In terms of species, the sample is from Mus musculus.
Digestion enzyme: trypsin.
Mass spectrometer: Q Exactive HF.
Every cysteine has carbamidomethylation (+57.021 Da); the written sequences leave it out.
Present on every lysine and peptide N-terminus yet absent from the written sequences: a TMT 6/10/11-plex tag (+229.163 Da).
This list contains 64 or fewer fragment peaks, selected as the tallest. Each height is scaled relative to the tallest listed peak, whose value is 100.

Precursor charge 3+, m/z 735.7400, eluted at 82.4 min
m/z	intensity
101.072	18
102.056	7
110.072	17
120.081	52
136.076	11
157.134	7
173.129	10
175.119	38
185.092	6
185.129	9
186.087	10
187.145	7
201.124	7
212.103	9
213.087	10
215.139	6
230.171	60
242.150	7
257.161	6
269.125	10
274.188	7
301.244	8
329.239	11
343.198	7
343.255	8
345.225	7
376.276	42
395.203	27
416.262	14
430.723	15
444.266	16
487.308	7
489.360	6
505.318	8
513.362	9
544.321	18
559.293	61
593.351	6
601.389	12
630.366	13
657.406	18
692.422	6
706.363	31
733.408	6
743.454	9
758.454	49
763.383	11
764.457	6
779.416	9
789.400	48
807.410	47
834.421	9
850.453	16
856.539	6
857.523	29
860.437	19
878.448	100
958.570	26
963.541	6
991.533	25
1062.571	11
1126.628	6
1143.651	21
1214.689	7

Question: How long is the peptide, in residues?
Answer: The peptide is 19 residues long.

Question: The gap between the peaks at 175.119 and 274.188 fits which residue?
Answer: A difference of 99.069 is observed; it matches valine (V), residue mass 99.068.

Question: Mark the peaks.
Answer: 175.12 y1 +R | 274.19 y2 +V | 345.23 y3 +A | 416.26 y4 +A | 544.32 y5 +Q | 657.41 y6 +L | 758.45 y7 +T | 857.52 y8 +V | 958.57 y9 +T | 1143.65 y11 +GQ | 1214.69 y12 +A | 329.24 b1 +V | 444.27 b2 +D | 559.29 b3 +D | 706.36 b4 +F | 807.41 b5 +T | 878.45 b6 +A | 991.53 b7 +L | 1062.57 b8 +A | 257.16 y2-NH3 | 1126.63 y11-NH3 | 789.40 b5-H2O | 860.44 b6-H2O | 301.24 a1 | 779.42 a5 | 850.45 a6 | 963.54 a7 | 157.13 AL-CO internal | 173.13 TV-CO internal | 185.13 AL internal | 186.09 GQ internal | 187.15 TL-CO internal | 201.12 TV internal | 215.14 TL internal | 242.15 LQ internal | 343.20 TLQ internal | 101.07 immonium Q | 120.08 immonium F | 230.17 cleaved tag

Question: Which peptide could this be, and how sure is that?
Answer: VDDFTALAGQTVTLQAAVR (near certain, 99%)